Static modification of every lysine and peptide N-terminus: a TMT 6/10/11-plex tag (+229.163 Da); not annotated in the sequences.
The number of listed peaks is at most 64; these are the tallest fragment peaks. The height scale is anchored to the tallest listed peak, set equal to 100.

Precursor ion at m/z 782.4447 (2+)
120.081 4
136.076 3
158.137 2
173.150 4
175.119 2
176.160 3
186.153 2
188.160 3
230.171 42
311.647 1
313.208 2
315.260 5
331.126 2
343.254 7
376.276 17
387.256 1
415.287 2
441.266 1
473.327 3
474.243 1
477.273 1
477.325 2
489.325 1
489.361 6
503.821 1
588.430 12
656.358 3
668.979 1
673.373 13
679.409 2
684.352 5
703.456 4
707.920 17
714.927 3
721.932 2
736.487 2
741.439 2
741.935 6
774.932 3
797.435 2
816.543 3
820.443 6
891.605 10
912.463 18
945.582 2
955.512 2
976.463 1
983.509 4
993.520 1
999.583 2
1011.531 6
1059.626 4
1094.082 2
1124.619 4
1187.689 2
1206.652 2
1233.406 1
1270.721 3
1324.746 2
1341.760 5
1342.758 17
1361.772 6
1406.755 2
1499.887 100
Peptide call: M(+15.99)QNELDVLK (90%)
Formula: C62[13C]8H120N14[15N]2O21S; Precursor mass error: +0.3 ppm; Explained intensity: 32%; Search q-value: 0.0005; From protein: IKBKB interacting protein (IKBIP, A0A8C0QDP1); Location: 335-343; Organism: Canis lupus; Order not shown by the fragments: none
Annotation:
- 376.28: y1
- 489.36: y2
- 588.43: y3
- 703.46: y4
- 816.54: y5
- 945.58: y6
- 1059.63: y7
- 1187.69: y8
- 976.46: b6
- 441.27: b2-CH4SO
- 684.35: b4-CH4SO
- 797.44: b5-CH4SO
- 912.46: b6-CH4SO
- 1011.53: b7-CH4SO
- 1124.62: b8-CH4SO
- 477.27: a2
- 230.17: cleaved tag

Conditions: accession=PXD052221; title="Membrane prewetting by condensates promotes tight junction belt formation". The sample originates from Canis lupus familiaris. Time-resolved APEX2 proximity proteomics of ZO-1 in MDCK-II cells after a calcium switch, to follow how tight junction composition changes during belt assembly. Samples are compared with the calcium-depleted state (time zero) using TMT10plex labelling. Recorded for this sample: strain: MDCK-II. The digestion used trypsin. Recorded on Orbitrap Fusion Lumos.